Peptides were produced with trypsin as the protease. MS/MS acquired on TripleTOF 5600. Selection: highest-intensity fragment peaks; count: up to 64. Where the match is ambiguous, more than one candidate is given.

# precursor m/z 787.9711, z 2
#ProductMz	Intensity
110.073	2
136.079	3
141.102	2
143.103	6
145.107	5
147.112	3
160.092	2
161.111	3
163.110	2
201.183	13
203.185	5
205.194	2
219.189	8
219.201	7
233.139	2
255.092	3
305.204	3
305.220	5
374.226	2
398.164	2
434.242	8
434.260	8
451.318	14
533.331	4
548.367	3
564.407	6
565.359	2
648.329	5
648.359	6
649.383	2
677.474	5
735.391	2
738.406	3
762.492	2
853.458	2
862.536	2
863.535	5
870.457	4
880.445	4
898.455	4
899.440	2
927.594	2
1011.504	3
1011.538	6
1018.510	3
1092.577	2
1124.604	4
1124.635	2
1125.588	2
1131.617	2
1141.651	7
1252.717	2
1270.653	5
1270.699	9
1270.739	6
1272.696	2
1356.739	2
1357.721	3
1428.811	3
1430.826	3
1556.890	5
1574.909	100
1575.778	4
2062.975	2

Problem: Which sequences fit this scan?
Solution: [+304.2054]-EVDSYLLK[+304.2054]
Posterior probability: 99%

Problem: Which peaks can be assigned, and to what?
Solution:
451.318	y1
434.260	b1
564.407	y2
1011.538	b6
648.359	b3
898.455	b5
880.445	b5-H2O
870.457	a5
533.331	b2
136.079	imm Y
735.391	b4
927.594	y5
1124.635	b7